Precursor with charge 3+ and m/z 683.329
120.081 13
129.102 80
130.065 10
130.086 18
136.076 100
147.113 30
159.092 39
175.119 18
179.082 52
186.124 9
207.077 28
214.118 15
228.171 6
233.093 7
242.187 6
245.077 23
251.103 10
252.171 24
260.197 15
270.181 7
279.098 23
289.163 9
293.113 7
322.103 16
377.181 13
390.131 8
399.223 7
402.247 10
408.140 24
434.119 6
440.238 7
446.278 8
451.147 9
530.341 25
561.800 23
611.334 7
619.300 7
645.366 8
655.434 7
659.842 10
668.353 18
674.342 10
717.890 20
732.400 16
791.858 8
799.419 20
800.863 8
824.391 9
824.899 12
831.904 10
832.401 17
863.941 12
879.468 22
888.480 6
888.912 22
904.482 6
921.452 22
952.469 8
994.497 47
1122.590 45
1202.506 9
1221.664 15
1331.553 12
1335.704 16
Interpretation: (carb)-YDEYVNVKDFSDKINR
Estimated confidence: secure
Modified residues: carbamylation on the N-terminus
Chemical formula: C90H134N24O31
Calculated monoisotopic mass: 2046.9647 Da
Explained intensity: 62%
Bond coverage: 15 of 15
Source protein: Programmed cell death 6-interacting protein (PDCD6IP, Q8WUM4)
Protein positions: 291-306
Protein's organism: Homo sapiens
Stretches of unproven order: none
Peaks accounted for:
120.081  immonium F
136.076  immonium Y
175.119  y1
179.082  a1
186.124  internal VN-CO
207.077  b1
214.118  internal VN
228.171  internal VK
242.187  internal KI
245.077  internal DE
289.163  y2
293.113  internal EY
322.103  b2
377.181  internal YVN
390.131  internal DEY-H2O
402.247  y3
408.140  internal DEY
440.238  y7^2
451.147  b3
530.341  y4
561.800  y9^2
611.334  y10^2
645.366  y5
659.842  y11-NH3^2
668.353  y11^2
717.890  y12^2
732.400  y6
799.419  y13^2
863.941  y14^2
879.468  y7
921.452  y15^2
994.497  y8
1122.590  y9
1221.664  y10
1335.704  y11

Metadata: Species of origin: Homo sapiens. Sample details: clinical group: histologically normal; time: adult; material: natural killer cells; extract: basic reversed-phase peptide fractionation; method: basic reversed-phase fractionation, LTQ Orbitrap Elite; fraction: 09. Digest: trypsin. Fragmentation was carried out by HCD.